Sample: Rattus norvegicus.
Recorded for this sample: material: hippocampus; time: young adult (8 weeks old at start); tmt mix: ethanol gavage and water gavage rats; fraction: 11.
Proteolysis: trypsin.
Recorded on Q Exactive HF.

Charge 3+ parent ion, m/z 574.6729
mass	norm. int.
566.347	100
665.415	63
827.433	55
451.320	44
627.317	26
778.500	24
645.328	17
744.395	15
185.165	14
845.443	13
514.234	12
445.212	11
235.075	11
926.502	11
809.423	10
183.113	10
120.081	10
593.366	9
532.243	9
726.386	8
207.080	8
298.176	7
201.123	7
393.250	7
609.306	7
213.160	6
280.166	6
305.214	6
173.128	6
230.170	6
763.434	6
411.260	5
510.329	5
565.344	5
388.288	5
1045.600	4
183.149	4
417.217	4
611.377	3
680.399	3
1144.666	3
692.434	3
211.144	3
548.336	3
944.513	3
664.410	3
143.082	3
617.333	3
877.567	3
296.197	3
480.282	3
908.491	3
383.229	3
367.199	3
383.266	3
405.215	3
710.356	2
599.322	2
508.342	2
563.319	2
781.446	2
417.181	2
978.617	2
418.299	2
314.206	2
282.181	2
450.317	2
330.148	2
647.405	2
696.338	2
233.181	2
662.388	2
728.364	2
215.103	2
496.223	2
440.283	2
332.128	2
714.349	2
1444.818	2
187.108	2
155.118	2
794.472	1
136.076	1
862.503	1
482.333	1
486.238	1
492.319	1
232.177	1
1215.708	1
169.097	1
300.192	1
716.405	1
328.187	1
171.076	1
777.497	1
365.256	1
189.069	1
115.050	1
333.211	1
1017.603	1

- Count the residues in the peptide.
  A total of 13 residues.

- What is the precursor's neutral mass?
  Taking the proton mass 1.00728 off the m/z and then multiplying by 3 gives 1720.997 Da.

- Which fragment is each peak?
  m/z 171.08: b2-CH4SO
m/z 173.13: LS-CO internal
m/z 183.11: LS-H2O internal
m/z 183.15: PL-CO internal
m/z 185.17: IV-CO internal
m/z 187.11: VD-CO internal
m/z 201.12: LS internal
m/z 207.08: a2
m/z 211.14: PL internal
m/z 213.16: IV internal
m/z 215.10: VD internal
m/z 235.08: b2
m/z 280.17: SPL-H2O internal
m/z 282.18: SIV-H2O internal
m/z 296.20: LSI-H2O internal
m/z 298.18: SPL internal
m/z 300.19: SIV internal
m/z 305.21: cleaved tag
m/z 314.21: LSI internal
m/z 328.19: LVD internal
m/z 332.13: b3
m/z 333.21: y3++
m/z 411.26: PLSI internal
m/z 417.22: a4
m/z 445.21: b4
m/z 451.32: y1
m/z 510.33: PLSIV internal
m/z 514.23: b5-H2O
m/z 532.24: b5
m/z 548.34: y2-H2O
m/z 566.35: y2
m/z 611.38: PLSIVT internal
m/z 617.33: a6
m/z 627.32: b6-H2O
m/z 645.33: b6
m/z 647.41: y3-H2O
m/z 665.42: y3
m/z 680.40: b7-CH4SO
m/z 716.41: a7
m/z 726.39: b7-H2O
m/z 744.40: b7
m/z 778.50: y4
m/z 781.45: b8-CH4SO
m/z 827.43: b8-H2O
m/z 845.44: b8
m/z 877.57: y5
m/z 926.50: b9-H2O
m/z 944.51: b9
m/z 978.62: y6

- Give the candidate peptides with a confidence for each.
  M[Oxidation]SPLSIVTVLVDK[TMTpro] [99%]

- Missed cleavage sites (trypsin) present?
  No.

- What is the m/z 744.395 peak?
  The peak at m/z 744.395 is b7: the first 7 residues (MSPLSIV), charge 1+.

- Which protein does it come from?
  Acyl-CoA thioesterase 9 (Acot9, F7ETS0), residues 138 to 150.

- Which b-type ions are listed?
  b2, b3, b4, b5, b6, b7, b8 and b9.